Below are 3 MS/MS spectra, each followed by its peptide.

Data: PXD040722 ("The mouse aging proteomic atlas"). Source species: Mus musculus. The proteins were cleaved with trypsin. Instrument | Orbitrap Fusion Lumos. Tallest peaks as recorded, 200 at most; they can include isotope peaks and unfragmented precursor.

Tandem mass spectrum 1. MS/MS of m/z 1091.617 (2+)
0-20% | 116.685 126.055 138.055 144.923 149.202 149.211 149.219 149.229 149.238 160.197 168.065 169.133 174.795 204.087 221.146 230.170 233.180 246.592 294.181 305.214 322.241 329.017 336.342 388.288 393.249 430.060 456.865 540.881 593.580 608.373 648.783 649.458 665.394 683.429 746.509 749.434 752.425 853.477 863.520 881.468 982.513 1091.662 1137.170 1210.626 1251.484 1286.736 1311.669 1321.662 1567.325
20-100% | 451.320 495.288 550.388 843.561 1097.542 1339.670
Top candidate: (tmtpro)-W(kyn)IGSETDLEPPVVK(tmtpro), 90%
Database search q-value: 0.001
Ion assignments: [(294.181, "int(PPV)"), (305.214, "tag ion"), (393.249, "int(PPVV)"), (451.320, "y1"), (495.288, "b1"), (550.388, "y2"), (608.373, "b2"), (649.458, "y3"), (665.394, "b3"), (746.509, "y4"), (752.425, "b4"), (843.561, "y5"), (853.477, "a5"), (881.468, "b5"), (982.513, "b6"), (1097.542, "b7"), (1210.626, "b8"), (1311.669, "a9"), (1321.662, "b9-H2O"), (1339.670, "b9")]

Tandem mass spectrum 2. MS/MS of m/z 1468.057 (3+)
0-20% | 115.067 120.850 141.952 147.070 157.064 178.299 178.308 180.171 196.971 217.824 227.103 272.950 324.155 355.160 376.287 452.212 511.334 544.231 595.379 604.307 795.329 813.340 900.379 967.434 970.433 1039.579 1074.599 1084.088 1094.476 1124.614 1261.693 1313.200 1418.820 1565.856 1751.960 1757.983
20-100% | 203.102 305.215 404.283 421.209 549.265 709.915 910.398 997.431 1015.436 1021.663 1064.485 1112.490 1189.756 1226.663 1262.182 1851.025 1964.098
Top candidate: (tmtpro)-VGGAK(tmtpro)PAGGDFGEVLNSTANATSTM(ox)TTEPPPEQMTESP via the M+1 peak, 85%
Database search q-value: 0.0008
Ion assignments: [(203.102, "y2"), (227.103, "int(EP)"), (305.215, "tag ion"), (324.155, "int(EPP)"), (355.160, "int(PEQ)"), (376.287, "a1"), (404.283, "b1"), (421.209, "int(EPPP)"), (452.212, "int(PPEQ)"), (511.334, "b5^2+"), (549.265, "int(PPPEQ)"), (595.379, "b7^2+"), (709.915, "b10^2+"), (900.379, "y8-H2O"), (997.431, "y9-H2O"), (1015.436, "y9"), (1021.663, "b5"), (1039.579, "b16^2+"), (1094.476, "y10-H2O"), (1112.490, "y10"), (1124.614, "b18-H2O^2+"), (1189.756, "b7"), (1418.820, "b10"), (1751.960, "b13"), (1851.025, "b14"), (1964.098, "b15")]

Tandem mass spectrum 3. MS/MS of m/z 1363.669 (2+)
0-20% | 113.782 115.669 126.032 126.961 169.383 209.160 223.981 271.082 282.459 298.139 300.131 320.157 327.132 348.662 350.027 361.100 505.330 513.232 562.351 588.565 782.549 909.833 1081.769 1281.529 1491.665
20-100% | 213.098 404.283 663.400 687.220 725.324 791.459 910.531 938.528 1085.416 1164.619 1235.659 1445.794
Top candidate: [+304.2071]-VTGTQFPEAPLPVPC[+45.9877]NPNDVSHG, 90%
Ion assignments: [(213.098, "y2"), (298.139, "int(PEA)"), (300.131, "y3"), (327.132, "int(PND)"), (361.100, "int(PC[+45.9877]N)"), (404.283, "b1"), (505.330, "b2"), (513.232, "int(PNDVS)"), (562.351, "b3"), (663.400, "b4"), (687.220, "int(PC[+45.9877]NPND)"), (725.324, "y7"), (791.459, "b5"), (910.531, "a6"), (938.528, "b6"), (1085.416, "y10"), (1164.619, "b8"), (1235.659, "b9"), (1281.529, "y12"), (1445.794, "b11"), (1491.665, "y14")]